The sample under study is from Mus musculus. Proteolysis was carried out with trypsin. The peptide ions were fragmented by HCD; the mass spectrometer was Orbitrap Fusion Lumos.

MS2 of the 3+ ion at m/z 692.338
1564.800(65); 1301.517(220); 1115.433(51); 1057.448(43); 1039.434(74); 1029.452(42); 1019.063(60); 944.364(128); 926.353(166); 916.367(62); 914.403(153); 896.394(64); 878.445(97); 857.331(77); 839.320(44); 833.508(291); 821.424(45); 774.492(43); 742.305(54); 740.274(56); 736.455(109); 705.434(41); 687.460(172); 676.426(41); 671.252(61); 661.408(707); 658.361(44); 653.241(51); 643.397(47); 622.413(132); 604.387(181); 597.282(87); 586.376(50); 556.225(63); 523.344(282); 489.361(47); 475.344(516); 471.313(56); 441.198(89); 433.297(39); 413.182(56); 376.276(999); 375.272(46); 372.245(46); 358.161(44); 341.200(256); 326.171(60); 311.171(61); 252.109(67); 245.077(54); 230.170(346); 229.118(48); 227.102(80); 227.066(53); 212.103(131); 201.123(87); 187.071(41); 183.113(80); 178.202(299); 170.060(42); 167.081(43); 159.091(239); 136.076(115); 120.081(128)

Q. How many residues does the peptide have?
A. 16 residues in total.

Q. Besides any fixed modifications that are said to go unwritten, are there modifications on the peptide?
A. Yes, it has a TMT 6/10/11-plex tag on K16.

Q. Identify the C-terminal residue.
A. That is lysine (K).

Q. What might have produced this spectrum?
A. WPEVDDDSIEDLGEVK[TMT6plex], probability 99%

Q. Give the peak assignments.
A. 376.28 is y1 | 475.34 is y2 | 604.39 is y3 | 661.41 is y4 | 774.49 is y5 | 413.18 is b3 | 742.31 is b6 | 857.33 is b7 | 944.36 is b8 | 1057.45 is b9 | 1301.52 is b11 | 586.38 is y3-H2O | 643.40 is y4-H2O | 839.32 is b7-H2O | 926.35 is b8-H2O | 1039.43 is b9-H2O | 916.37 is a8 | 1029.45 is a9 | 183.11 is int SI-H2O | 187.07 is int GE | 201.12 is int SI | 227.07 is int ED-H2O | 227.10 is int PE | 229.12 is int EV | 245.08 is int ED | 326.17 is int PEV | 358.16 is int IED | 441.20 is int PEVD | 556.23 is int PEVDD | 671.25 is int PEVDDD | 159.09 is imm W | 230.17 is cleaved tag

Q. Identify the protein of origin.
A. Density-regulated protein (Denr, Q9CQJ6), residues 182 to 197.

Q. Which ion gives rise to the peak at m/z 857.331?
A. m/z 857.331 is due to b7, that is, the first 7 residues (WPEVDDD), charge 1+.

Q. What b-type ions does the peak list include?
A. b3, b6, b7, b8, b9 and b11.

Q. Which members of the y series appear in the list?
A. y1, y2, y3, y4 and y5.